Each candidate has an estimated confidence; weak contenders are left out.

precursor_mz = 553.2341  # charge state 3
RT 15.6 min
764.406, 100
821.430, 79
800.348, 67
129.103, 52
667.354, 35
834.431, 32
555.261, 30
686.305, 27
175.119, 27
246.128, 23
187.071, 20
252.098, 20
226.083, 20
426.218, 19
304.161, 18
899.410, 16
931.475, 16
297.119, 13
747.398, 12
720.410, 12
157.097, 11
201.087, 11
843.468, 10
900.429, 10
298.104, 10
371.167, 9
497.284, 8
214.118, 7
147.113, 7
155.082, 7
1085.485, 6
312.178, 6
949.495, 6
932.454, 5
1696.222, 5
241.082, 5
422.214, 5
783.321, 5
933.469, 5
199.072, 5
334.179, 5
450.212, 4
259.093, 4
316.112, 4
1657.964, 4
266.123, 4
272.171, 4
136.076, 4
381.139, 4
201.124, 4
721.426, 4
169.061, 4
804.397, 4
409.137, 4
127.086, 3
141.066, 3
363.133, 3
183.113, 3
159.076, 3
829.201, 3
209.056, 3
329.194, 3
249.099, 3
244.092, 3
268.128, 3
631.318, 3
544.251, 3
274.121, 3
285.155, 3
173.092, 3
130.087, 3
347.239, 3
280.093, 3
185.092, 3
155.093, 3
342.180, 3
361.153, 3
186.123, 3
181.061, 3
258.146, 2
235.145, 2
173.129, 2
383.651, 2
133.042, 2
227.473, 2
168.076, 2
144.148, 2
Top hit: ENAEEGEVNMENHR - 99%
Mods: none
Precursor mass error: +0.4 ppm
Cleavages seen: 9 of 13
Order not shown by the fragments: E1-N2, A3-E5, G6-E7
Peak identities: y1 = 175.119, y2 = 312.178, y3 = 426.218, y4 = 555.261, y5 = 686.305, y6 = 800.348, y7 = 899.410, y7++ = 450.212, y9 = 1085.485, b2 = 244.092, y6-NH3 = 783.321, b2-H2O = 226.083, b3-H2O = 297.119, b3-NH3 = 298.104, EEG internal = 316.112

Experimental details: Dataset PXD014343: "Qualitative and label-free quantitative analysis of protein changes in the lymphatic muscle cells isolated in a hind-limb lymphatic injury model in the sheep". The sample analysed here came from Ovis aries. Recorded for this sample: material: primary lymphatic muscle cells (cultured); medium: DMEM high glucose with 10% fetal bovine serum; pooling: cells pooled from three sheep by leg of origin. Protease: trypsin. Mass spectrometer used: Q Exactive.